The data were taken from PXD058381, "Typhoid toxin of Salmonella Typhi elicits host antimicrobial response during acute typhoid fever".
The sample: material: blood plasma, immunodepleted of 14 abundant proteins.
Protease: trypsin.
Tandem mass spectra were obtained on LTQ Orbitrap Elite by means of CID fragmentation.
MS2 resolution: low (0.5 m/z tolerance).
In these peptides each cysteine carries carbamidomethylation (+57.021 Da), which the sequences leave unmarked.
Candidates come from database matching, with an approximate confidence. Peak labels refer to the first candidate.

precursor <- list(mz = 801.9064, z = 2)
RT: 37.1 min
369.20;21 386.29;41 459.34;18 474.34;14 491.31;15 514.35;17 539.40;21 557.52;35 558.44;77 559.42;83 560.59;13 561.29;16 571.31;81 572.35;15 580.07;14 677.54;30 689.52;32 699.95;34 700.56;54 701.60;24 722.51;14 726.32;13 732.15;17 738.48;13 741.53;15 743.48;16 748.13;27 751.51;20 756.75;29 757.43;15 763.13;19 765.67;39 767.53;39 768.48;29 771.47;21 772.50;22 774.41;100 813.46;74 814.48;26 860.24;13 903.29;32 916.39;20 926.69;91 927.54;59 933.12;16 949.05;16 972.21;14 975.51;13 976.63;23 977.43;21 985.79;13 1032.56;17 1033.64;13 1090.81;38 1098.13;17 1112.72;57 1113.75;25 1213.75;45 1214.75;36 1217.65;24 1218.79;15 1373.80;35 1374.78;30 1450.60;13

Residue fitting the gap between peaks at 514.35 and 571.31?
The spacing comes out at 56.96. That corresponds to glycine (G), residue mass 57.02.

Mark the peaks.
- y3, 386.29
- y4, 514.35
- y5, 571.31
- y6, 700.56
- y7, 813.46
- y8, 926.69
- y9, 1112.72
- y10, 1213.75
- y11, 1373.80
- y12^2, 751.51
- b4, 491.31
- b5, 677.54
- b8, 1032.56
- b10, 1217.65
- y3-NH3, 369.20
- b4-NH3, 474.34
- b6-H2O, 772.50
- y5 isotope, 572.35
- y6 isotope, 701.60
- y7 isotope, 814.48
- y8 isotope, 927.54
- b8 isotope, 1033.64
- y9 isotope, 1113.75
- y10 isotope, 1214.75
- b10 isotope, 1218.79
- y11 isotope, 1374.78

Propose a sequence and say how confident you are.
TKCTWLIEGQPNR, probability 99%

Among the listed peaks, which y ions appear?
y3, y4, y5, y6, y7, y8, y9, y10, y11 and y12.

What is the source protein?
Attractin (ATRN, O75882), residues 156 to 168.